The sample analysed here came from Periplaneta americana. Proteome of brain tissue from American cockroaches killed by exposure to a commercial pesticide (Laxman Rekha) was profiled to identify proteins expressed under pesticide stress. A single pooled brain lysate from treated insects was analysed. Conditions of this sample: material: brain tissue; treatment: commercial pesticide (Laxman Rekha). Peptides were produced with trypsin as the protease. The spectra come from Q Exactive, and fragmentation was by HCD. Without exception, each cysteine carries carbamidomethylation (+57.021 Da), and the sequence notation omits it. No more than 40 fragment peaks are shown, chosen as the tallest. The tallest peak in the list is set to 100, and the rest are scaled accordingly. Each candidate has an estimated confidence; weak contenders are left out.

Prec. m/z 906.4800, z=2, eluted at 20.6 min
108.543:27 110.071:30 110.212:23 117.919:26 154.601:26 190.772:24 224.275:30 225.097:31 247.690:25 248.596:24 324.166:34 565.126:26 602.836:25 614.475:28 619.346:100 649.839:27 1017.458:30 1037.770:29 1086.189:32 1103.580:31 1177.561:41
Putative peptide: HSVIVVEEKGDPEFVK - probable
Monoisotopic mass: 1810.9465 Da; Precursor mass error: -0.6 ppm; Bond coverage: 4 of 15; Protein: Troponin T (TNT, Q9XZ71); Position in protein: 22-37; Organism: Periplaneta americana
Marked peaks:
619.346  y_5
1177.561  y_10
324.166  b_3
225.097  b_2
110.071  immonium H